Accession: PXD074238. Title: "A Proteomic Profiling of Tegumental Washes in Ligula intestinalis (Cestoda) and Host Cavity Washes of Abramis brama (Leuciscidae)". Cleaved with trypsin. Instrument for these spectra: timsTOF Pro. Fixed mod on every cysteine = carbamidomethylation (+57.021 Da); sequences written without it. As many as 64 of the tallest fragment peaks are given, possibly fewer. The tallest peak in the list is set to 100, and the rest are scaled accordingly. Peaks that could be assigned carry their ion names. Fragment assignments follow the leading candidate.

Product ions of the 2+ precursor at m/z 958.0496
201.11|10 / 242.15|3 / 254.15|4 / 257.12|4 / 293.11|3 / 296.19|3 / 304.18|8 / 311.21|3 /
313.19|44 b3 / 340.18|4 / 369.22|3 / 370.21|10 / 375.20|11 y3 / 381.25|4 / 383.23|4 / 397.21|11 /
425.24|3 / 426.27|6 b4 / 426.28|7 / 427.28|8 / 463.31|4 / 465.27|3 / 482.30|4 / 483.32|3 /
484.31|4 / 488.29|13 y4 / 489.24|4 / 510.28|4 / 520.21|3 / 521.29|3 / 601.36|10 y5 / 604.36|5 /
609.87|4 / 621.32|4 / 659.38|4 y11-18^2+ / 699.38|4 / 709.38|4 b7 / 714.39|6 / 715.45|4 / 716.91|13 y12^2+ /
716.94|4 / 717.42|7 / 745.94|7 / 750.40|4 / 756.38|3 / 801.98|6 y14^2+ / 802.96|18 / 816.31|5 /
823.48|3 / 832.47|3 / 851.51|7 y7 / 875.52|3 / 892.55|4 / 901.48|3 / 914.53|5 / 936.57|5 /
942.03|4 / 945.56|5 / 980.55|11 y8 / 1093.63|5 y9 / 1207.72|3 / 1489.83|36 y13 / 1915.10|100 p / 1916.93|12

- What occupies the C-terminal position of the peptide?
  It is arginine (R).

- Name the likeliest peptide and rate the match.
  AQLIGPEILEHLLLAER
Conf.: 0.99

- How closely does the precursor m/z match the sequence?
  The computed m/z is 958.0542; the error is therefore -4.8 ppm.

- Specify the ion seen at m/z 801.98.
  Peak at m/z 801.98, assigned y14^2+: the last 14 residues (IGPEILEHLLLAER), charge 2+.